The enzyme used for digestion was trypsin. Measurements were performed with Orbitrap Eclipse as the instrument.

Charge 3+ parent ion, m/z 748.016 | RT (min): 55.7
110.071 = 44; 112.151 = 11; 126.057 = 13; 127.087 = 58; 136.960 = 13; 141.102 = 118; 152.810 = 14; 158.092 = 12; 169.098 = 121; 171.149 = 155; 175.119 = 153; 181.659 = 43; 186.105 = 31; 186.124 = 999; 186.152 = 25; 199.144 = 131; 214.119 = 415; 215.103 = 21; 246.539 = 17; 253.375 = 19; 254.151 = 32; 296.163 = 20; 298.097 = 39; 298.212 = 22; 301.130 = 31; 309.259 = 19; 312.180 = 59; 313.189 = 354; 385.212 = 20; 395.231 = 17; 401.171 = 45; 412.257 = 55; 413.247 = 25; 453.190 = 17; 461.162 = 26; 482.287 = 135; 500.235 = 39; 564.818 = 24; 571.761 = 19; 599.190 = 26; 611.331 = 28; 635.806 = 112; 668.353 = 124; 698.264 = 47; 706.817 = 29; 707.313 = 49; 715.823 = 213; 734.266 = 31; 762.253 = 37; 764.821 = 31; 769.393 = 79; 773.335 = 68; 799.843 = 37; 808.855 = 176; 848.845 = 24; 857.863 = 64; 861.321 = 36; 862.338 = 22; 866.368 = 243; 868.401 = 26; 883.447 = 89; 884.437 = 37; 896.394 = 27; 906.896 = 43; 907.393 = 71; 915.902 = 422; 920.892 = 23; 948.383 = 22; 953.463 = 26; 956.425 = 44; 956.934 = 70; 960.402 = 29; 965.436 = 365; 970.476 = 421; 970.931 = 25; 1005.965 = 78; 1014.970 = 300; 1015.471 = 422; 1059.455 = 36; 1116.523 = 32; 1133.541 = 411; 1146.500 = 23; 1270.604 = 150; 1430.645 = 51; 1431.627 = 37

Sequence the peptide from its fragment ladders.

From precursor m/z 748.016 and charge 3+, the neutral mass comes to 2241.026 Da.

y-ion ladder, read starting at the C-terminus, from H2O plus a proton (19.018):
y1 175.119: +156.101 = R
y2 312.180: +137.061 = H
y4 482.287: +170.107 = a gap consistent with A + V, or G + L/I
y5 611.331: +129.044 = E
y6 668.353: +57.022 = G
y7 769.393: +101.040 = T
y8 883.447: +114.054 = N
y9 970.476: +87.029 = S
y10 1133.541: +163.065 = Y
y11 1270.604: +137.063 = H
y12 1430.645: +160.041 = C(+57.02)
Subtracting the last y ion from MH+: 811.39 = an unresolved gap

b ladder as read from the N-terminus, with a proton (1.007) as the base:
b2 214.119: +213.112 = a gap consistent with G + R, or N + V
b3 313.189: +99.070 = V
b4 412.257: +99.068 = V

From b 412.257, y 1430.645 and the neutral mass: 400.14 = an unresolved gap

The steps fix <gap 213.112>VV<gap 400.14>C[Carbamidomethyl]HYSNTGE<gap 170.107>HR, where a mass stands for residues that they leave open.

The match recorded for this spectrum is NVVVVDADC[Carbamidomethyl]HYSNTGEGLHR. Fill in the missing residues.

- NV: calculated 213.111, observed 213.112
- VDAD: calculated 400.159, observed 400.14
- GL: calculated 170.106, observed 170.107
Whole peptide: calculated 2241.023 Da, measured 2241.026.

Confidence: 0.99
Peak labels: 186.124 = a2, 915.902 = y16^2, 1015.471 = y18^2+i, 970.476 = y9, 214.119 = b2, 1133.541 = y10, 965.436 = y17^2, 313.189 = b3, 1014.970 = y18^2, 866.368 = y15^2, 715.823 = y12^2, 808.855 = y14^2, 171.149 = int VV-CO, 175.119 = y1, 1270.604 = y11, 482.287 = y4, 199.144 = int VV, 668.353 = y6, 635.806 = y11^2, 883.447 = y8, 769.393 = y7, 1005.965 = y18-H2O^2, 907.393 = y16-NH3^2, 956.934 = b18-H2O^2, 773.335 = y13^2, 857.863 = y15-NH3^2, 312.180 = y2, 412.257 = b4, 1430.645 = y12, 707.313 = y12-NH3^2, 401.171 = int VDAD, 956.425 = y17-H2O^2, 110.071 = imm. H, 906.896 = y16-H2O^2, 298.097 = int C[Carbamidomethyl]H, 799.843 = y14-H2O^2, 1116.523 = y10-NH3, 301.130 = int HY, 764.821 = y13-NH3^2, 706.817 = y12-H2O^2, 611.331 = y5, 461.162 = int C[Carbamidomethyl]HY, 215.103 = int VD, 296.163 = b3-NH3, 385.212 = int VVDA, 395.231 = b4-NH3, 158.092 = y1-NH3